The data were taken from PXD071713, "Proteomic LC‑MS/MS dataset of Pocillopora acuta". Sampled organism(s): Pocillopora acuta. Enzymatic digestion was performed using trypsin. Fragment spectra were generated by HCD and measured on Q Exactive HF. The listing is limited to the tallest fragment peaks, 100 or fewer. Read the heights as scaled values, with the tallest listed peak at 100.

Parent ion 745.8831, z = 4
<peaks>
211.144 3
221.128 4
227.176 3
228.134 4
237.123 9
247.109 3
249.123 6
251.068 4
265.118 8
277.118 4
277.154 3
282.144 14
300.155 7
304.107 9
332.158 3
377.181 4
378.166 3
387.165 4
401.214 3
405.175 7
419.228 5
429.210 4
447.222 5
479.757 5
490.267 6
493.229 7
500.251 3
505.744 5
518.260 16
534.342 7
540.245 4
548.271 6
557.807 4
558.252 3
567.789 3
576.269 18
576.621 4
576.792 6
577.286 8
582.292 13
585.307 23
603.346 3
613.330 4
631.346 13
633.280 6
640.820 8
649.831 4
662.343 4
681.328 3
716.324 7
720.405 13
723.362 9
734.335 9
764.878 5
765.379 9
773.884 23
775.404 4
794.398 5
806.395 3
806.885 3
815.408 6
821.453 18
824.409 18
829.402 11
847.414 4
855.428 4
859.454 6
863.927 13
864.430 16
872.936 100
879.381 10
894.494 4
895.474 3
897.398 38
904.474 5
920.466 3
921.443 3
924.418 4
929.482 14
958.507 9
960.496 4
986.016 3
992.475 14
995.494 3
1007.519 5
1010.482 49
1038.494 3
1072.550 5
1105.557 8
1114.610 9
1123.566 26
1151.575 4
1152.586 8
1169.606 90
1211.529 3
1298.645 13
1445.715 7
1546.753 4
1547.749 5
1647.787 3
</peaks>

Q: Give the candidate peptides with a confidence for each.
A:
- YTLDPGSYLIIPTTFEPNHTGEFIVR 99%

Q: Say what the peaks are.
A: internal-IP at 211.144, internal-TF-CO at 221.128, internal-LI at 227.176, a2 at 237.123, b2-H2O at 247.109, internal-TF at 249.123, b2 at 265.118, internal-FE at 277.118, internal-YL at 277.154, internal-PTT-H2O at 282.144, internal-PTT at 300.155, internal-TFE at 378.166, internal-PGSY at 405.175, internal-PTTF at 447.222, y8(2+) at 479.757, b4 at 493.229, internal-PGSYL at 518.260, y4 at 534.342, internal-PTTFE at 576.269, y10-NH3(2+) at 576.792, y15(3+) at 582.292, y10(2+) at 585.307, internal-PGSYLI at 631.346, y11-H2O(2+) at 640.820, y11(2+) at 649.831, b7-H2O at 716.324, y6 at 720.405, y12(2+) at 723.362, b7 at 734.335, y13-H2O(2+) at 764.878, y13-NH3(2+) at 765.379, y13(2+) at 773.884, y14-H2O(2+) at 815.408, y7 at 821.453, y14(2+) at 824.409, y15-H2O(2+) at 863.927, y15-NH3(2+) at 864.430, y15(2+) at 872.936, b8-H2O at 879.381, b8 at 897.398, y16-H2O(2+) at 920.466, y16(2+) at 929.482, y8 at 958.507, y17(2+) at 986.016, b9-H2O at 992.475, b9 at 1010.482, y9 at 1072.550, b10-H2O at 1105.557, b10 at 1123.566, y10-NH3 at 1152.586, y10 at 1169.606, y11 at 1298.645, y12 at 1445.715, y13 at 1546.753, y13 13C at 1547.749

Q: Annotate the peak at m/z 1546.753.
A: mz=1546.753; ion=y13; description=the last 13 residues (TFEPNHTGEFIVR), charge 1+

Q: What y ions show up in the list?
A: y4, y6, y7, y8, y9, y10, y11, y12, y13, y14, y15, y16 and y17.